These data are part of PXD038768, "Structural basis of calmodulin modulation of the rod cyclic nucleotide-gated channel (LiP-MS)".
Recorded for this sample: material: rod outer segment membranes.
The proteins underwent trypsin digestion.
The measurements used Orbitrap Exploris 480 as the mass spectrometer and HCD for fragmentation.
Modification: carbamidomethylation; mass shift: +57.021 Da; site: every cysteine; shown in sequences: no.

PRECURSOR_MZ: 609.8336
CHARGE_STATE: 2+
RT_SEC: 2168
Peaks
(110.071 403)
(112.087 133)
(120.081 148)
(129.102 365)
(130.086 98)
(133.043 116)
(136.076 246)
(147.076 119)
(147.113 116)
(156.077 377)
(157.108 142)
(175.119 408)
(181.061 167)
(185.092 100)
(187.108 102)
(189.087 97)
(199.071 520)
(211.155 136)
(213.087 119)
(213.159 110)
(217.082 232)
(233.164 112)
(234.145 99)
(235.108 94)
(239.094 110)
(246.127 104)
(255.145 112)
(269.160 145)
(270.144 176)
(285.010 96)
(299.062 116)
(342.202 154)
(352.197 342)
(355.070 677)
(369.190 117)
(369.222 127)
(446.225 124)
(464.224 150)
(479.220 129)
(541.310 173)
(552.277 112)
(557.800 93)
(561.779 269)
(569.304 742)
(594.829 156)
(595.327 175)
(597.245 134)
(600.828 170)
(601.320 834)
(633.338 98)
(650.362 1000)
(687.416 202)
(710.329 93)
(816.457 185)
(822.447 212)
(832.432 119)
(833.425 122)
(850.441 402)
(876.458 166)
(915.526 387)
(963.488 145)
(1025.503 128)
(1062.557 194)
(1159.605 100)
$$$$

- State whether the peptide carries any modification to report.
  No, none to report.

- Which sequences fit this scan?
  RVSPEPPSPPR - secure

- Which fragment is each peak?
  m/z 650.362: y6
m/z 601.320: precursor-NH3^2
m/z 569.304: b5
m/z 175.119: y1
m/z 850.441: b8
m/z 352.197: y3-NH3
m/z 822.447: a8
m/z 1062.557: y10
m/z 541.310: a5
m/z 600.828: precursor-H2O^2
m/z 876.458: y8
m/z 963.488: y9
m/z 157.108: y1-H2O
m/z 112.087: imm. R-NH3
m/z 369.222: y3
m/z 832.432: b8-H2O
m/z 255.145: y2-NH3
m/z 552.277: b5-NH3
m/z 633.338: y6-NH3

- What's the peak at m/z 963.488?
  mz=963.488; ion=y9; description=the last 9 residues (SPEPPSPPR), charge 1+

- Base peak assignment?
  The ion y6 accounts for m/z 650.362: the last 6 residues (PPSPPR), charge 1+.

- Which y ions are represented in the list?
  y1, y3, y6, y8, y9 and y10.